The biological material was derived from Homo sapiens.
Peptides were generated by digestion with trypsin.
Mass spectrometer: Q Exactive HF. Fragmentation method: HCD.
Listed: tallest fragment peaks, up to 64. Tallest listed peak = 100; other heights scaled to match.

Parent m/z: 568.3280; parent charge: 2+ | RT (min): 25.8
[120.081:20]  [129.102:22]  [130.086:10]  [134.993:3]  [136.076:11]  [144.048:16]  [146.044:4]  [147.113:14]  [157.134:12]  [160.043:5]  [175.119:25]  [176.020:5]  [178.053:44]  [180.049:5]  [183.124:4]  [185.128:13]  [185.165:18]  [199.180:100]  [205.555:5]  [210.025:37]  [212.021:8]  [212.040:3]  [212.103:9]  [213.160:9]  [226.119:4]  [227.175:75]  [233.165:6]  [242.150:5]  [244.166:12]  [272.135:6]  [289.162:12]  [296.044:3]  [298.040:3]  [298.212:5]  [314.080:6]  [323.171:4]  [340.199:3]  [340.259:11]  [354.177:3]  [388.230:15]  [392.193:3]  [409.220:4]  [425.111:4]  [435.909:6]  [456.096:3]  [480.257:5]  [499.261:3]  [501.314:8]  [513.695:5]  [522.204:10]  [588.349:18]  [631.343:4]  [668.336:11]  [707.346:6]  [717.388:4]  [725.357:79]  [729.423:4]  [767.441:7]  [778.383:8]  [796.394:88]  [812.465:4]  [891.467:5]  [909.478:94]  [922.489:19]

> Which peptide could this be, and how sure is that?
#1 LIIAGTSAYAR - high

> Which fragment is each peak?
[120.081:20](unassigned)  [129.102:22](unassigned)  [130.086:10](unassigned)  [134.993:3](unassigned)  [136.076:11](immonium Y)  [144.048:16](unassigned)  [146.044:4](unassigned)  [147.113:14](unassigned)  [157.134:12](int IA-CO)  [160.043:5](unassigned)  [175.119:25](y1)  [176.020:5](unassigned)  [178.053:44](unassigned)  [180.049:5](unassigned)  [183.124:4](unassigned)  [185.128:13](int IA)  [185.165:18](unassigned)  [199.180:100](a2)  [205.555:5](unassigned)  [210.025:37](unassigned)  [212.021:8](unassigned)  [212.040:3](unassigned)  [212.103:9](unassigned)  [213.160:9](unassigned)  [226.119:4](unassigned)  [227.175:75](b2)  [233.165:6](unassigned)  [242.150:5](int IAG)  [244.166:12](unassigned)  [272.135:6](unassigned)  [289.162:12](unassigned)  [296.044:3](unassigned)  [298.040:3](unassigned)  [298.212:5](int IIA)  [314.080:6](unassigned)  [323.171:4](unassigned)  [340.199:3](unassigned)  [340.259:11](b3)  [354.177:3](y7-H2O++)  [388.230:15](unassigned)  [392.193:3](y3-NH3)  [409.220:4](y3)  [425.111:4](unassigned)  [435.909:6](unassigned)  [456.096:3](unassigned)  [480.257:5](y4)  [499.261:3](unassigned)  [501.314:8](unassigned)  [513.695:5](unassigned)  [522.204:10](unassigned)  [588.349:18](unassigned)  [631.343:4](unassigned)  [668.336:11](y6)  [707.346:6](y7-H2O)  [717.388:4](unassigned)  [725.357:79](y7)  [729.423:4](unassigned)  [767.441:7](unassigned)  [778.383:8](y8-H2O)  [796.394:88](y8)  [812.465:4](unassigned)  [891.467:5](y9-H2O)  [909.478:94](y9)  [922.489:19](unassigned)

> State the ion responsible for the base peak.
For m/z 199.180, the assignment is a2: the first 2 residues (LI), charge 1+, minus CO.